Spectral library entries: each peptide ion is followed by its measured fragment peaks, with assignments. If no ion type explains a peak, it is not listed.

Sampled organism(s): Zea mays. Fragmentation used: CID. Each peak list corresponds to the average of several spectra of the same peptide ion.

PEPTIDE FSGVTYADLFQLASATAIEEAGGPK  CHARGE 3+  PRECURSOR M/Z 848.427
358.202 12 <y4>
363.195 19 <a4>
391.192 21 <b4>
492.237 19 <b5>
558.281 28 <y6>
627.304 9 <a6>
655.297 19 <b6>
687.320 78 <y7>
726.336 19 <b7>
800.403 100 <y8>
841.362 23 <b8>
871.439 78 <y9>
936.437 18 <b9-H2O>
954.447 45 <b9>
972.486 83 <y10>
1043.522 37 <y11>
1101.510 21 <b10>
1130.556 63 <y12>
1201.591 32 <y13>
1229.568 30 <b11>
Probability: 99%

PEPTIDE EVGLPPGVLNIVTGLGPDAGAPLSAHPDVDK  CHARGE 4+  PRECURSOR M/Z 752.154
270.103 19 <internal GPD>
286.134 29 <b3>
351.198 17 <internal PPGV>
399.217 35 <b4>
497.241 21 <y15^3>
539.772 36 <y10^2>
573.279 72 <y5>
578.320 56 <internal PPGVLN>
603.803 20 <y12^2>
639.318 24 <y13^2>
710.337 35 <y6>
745.357 70 <y15^2>
749.409 38 <b8>
773.867 94 <y16^2>
781.372 16 <y7>
858.920 37 <y18^2>
862.492 20 <b9>
868.405 30 <y8>
869.785 20 <y27^3>
909.443 52 <y19^2>
948.539 26 <a10>
958.974 23 <y20^2>
976.533 39 <b10>
1078.538 100 <y10>
1089.617 30 <b11>
1206.598 23 <y12>
Probability: 99%